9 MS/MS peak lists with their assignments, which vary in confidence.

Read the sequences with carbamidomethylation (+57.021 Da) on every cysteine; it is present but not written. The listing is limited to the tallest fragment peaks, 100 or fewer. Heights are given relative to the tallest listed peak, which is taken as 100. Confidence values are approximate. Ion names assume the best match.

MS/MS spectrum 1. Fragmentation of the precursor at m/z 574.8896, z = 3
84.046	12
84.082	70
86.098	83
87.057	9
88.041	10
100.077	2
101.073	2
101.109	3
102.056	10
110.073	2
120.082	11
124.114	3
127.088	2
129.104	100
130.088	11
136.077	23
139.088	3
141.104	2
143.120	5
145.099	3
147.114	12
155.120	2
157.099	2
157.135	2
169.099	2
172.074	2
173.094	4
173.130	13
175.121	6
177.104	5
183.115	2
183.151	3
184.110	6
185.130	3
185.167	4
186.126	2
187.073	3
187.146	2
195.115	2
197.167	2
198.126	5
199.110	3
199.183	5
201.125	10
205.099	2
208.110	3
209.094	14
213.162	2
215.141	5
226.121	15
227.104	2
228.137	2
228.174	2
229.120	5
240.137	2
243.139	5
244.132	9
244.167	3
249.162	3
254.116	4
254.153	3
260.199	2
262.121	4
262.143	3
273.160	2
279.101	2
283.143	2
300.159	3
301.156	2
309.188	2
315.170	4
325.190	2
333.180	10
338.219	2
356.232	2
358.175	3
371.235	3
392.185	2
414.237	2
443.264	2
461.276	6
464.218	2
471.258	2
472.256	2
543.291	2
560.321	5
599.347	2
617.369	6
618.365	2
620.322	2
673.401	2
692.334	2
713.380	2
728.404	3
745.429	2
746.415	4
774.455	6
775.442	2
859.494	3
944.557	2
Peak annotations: -
Sequence: none found
Neutral mass: 1721.647 Da

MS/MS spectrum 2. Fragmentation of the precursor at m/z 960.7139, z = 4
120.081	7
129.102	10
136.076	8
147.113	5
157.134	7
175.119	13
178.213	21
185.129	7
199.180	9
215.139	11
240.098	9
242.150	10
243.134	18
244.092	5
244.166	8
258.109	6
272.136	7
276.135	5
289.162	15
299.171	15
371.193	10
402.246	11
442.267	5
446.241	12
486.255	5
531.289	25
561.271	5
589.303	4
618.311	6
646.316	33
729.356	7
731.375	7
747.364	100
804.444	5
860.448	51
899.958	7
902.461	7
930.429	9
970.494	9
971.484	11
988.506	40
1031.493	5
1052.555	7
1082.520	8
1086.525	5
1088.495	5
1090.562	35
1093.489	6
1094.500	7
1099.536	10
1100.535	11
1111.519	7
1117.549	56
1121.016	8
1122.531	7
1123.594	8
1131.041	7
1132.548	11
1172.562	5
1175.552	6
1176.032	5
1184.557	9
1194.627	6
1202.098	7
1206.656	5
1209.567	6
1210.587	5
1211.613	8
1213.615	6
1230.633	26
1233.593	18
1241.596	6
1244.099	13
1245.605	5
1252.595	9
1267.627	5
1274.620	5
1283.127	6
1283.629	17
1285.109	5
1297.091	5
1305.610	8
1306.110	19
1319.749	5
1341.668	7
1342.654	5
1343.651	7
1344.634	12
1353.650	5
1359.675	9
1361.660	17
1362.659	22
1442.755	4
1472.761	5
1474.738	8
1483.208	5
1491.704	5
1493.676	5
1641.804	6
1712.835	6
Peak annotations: -
Sequence: none found
Neutral mass: 3838.826 Da

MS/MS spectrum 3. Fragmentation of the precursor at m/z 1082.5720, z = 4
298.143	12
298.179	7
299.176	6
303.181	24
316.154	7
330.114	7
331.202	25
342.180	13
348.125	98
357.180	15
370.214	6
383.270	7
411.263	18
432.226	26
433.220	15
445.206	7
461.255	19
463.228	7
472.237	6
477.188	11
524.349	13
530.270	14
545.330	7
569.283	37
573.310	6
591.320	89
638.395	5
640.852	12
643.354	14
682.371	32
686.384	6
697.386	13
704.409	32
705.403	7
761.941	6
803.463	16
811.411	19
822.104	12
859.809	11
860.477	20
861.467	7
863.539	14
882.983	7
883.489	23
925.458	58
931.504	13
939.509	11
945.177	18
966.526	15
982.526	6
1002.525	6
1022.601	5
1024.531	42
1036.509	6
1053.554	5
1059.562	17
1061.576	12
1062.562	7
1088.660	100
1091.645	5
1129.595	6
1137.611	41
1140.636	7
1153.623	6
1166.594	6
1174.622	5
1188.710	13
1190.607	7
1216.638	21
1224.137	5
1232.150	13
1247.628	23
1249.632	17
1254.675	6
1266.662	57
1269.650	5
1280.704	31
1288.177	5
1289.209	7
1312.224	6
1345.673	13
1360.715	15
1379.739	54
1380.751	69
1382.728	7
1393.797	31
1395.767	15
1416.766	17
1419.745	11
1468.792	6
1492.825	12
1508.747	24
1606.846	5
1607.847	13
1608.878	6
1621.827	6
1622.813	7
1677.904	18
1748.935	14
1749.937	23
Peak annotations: -
Sequence: not identified
Neutral mass: 4326.259 Da

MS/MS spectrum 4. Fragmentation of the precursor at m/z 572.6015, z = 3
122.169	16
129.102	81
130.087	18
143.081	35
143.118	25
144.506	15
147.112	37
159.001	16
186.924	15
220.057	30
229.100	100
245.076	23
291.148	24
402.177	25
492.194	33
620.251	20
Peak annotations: -
Sequence: no peptide assigned
Neutral mass: 1714.783 Da

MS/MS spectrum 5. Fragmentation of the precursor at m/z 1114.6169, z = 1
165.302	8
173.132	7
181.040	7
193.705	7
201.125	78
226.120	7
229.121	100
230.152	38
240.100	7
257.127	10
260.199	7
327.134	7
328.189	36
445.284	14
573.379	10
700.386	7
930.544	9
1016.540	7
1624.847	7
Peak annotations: -
Sequence: no peptide assigned
Neutral mass: 1113.610 Da

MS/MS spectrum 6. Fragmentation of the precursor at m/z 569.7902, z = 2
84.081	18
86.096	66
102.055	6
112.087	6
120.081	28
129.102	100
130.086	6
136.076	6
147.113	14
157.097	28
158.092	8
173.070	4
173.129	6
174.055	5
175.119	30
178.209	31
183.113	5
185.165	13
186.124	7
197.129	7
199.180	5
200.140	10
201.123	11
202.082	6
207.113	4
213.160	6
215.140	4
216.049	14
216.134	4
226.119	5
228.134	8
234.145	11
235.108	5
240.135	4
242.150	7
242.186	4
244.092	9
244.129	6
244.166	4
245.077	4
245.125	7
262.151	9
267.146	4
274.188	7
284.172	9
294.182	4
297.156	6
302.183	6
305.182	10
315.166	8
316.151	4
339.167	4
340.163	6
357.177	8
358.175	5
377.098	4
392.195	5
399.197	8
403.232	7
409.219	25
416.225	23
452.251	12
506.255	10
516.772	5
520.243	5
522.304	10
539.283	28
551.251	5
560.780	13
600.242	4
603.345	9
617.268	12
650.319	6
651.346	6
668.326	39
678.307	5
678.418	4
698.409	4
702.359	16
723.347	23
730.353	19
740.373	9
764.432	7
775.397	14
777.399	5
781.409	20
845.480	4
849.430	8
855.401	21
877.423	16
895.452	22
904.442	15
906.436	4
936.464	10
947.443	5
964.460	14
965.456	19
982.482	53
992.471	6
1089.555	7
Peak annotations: 147.11 y1; 234.15 y2; 305.18 y3; 452.25 y4; 539.28 y5; 668.33 y6; 781.41 y7; 895.45 y8; 982.48 y9; 357.18 b3; 904.44 b8; 129.10 y1-H2O; 130.09 y1-NH3; 216.13 y2-H2O; 650.32 y6-H2O; 965.46 y9-NH3; 339.17 b3-H2O; 215.14 a2; 560.78 parent-NH3^2; 297.16 internal-SNL-H2O; 315.17 internal-SNL; 84.08 imm(K-NH3); 86.10 imm(L/I); 102.06 imm(E); 120.08 imm(F)
Sequence: [Acetyl]-LSNLESFASK isolated at M+1
Confidence: strong
PTMs: acetylation on the N-terminus
Backbone bonds with an ion: 9 of 9
Neutral mass: 1137.566 Da (M+1 peak)

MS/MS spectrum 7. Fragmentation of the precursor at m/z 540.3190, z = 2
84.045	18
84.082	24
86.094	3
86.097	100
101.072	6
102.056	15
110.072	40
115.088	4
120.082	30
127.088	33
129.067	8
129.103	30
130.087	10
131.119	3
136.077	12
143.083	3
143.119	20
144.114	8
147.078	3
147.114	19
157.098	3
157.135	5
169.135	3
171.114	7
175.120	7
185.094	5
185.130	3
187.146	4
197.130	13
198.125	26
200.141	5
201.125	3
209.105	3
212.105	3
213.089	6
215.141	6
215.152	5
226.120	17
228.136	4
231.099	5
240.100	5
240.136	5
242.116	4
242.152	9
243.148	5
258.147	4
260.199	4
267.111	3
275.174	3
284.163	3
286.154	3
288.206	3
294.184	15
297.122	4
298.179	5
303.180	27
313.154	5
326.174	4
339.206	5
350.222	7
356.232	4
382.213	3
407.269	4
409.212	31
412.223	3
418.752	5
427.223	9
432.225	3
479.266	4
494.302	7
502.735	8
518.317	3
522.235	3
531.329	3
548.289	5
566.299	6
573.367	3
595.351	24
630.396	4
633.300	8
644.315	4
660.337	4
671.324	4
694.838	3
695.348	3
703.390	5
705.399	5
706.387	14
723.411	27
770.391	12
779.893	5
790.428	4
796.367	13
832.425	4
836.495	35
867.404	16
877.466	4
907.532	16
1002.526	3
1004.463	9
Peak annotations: -
Sequence: no confident match
Neutral mass: 1078.623 Da

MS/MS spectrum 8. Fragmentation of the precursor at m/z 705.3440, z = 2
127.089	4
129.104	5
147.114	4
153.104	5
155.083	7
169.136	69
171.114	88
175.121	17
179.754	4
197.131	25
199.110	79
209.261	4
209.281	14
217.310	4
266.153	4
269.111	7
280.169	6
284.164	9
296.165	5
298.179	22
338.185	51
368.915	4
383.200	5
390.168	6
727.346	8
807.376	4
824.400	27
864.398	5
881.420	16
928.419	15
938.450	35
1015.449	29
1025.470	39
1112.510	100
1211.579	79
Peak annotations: -
Sequence: none found
Neutral mass: 1408.673 Da

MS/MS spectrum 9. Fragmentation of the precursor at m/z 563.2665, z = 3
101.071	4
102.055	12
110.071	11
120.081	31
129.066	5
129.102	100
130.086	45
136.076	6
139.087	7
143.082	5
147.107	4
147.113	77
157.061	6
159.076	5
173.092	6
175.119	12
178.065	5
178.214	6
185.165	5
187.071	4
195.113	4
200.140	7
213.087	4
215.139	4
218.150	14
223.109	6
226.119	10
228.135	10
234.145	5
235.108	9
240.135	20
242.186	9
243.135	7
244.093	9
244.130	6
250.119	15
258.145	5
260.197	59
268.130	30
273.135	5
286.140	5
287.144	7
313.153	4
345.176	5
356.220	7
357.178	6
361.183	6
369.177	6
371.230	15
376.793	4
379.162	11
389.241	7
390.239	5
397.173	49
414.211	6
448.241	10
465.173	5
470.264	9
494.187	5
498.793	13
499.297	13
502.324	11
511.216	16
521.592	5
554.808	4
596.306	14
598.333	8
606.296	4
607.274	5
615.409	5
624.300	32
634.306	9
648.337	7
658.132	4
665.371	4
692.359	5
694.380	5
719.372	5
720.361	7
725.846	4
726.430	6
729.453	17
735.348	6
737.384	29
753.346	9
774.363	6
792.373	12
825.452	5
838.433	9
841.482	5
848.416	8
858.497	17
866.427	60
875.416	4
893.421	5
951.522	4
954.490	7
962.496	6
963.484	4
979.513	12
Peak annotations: 147.11 y1; 218.15 y2; 448.24 y4; 634.31 y6; 735.35 y7; 792.37 y8; 893.42 y9; 648.34 b6; 129.10 y1-H2O; 130.09 y1-NH3; 200.14 y2-H2O; 273.14 y5-H2O^2; 774.36 y8-H2O; 875.42 y9-H2O; 244.13 b4-NH3^2; 235.11 a2; 240.14 internal-ISG-H2O; 258.15 internal-ISG; 102.06 imm(E); 120.08 imm(F)
Sequence: FDKISGM[Oxidation]TGTADTEAK
Confidence: very strong
PTMs: oxidation on M7
Backbone bonds with an ion: 8 of 15
Neutral mass: 1686.778 Da

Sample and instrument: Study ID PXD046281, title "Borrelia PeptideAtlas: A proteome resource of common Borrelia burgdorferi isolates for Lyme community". Sample species: Borreliella burgdorferi.